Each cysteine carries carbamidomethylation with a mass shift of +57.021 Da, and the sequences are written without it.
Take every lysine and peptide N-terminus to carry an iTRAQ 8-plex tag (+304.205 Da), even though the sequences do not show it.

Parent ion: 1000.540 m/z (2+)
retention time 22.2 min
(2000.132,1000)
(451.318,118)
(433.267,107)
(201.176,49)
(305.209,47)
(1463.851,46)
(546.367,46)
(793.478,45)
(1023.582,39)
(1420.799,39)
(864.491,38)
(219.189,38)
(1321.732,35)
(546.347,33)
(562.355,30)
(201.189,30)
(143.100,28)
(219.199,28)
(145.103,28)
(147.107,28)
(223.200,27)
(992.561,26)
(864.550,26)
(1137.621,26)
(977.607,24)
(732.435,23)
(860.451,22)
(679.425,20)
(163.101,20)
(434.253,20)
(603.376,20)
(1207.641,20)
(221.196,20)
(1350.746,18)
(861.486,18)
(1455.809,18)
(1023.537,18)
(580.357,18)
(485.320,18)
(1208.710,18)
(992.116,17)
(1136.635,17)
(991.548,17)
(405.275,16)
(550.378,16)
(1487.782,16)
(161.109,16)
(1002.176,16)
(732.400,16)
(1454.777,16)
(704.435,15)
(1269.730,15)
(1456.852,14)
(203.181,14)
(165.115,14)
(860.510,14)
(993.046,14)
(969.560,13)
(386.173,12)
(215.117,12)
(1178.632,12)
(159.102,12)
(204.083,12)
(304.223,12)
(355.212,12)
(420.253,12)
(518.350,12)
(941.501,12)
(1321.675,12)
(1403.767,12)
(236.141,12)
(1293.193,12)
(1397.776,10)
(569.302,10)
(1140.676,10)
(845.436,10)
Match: QIGEQYLANVEK [near certain, 99%]
PTMs: only the fixed ones
Formula: C75[13C]14H146N22[15N]2O27
Monoisotopic mass: 1999.1200 Da
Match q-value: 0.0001
Measured neutral mass: 1999.065 Da
Peak identities:
y1	451.318
y2	580.357
y3	679.425
y4	793.478
y6	977.607
y7	1140.676
y9	1397.776
y10	1454.777
b1	433.267
b2	546.347
b3	603.376
b6	1023.537
b7	1136.635
b8	1207.641
b9	1321.732
b10	1420.799
y2-18	562.355
b10-17	1403.767
a1	405.275
p-18^2+	991.548
p	2000.132

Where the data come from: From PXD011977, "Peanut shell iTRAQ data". Taxon: Arachis hypogaea. The sample: run type: fraction series; material: shell; extract: high-pH reversed-phase peptide fraction; itraq channels: mixed treatment conditions. Proteins were proteolysed with trypsin. For these measurements the instrument was TripleTOF 5600.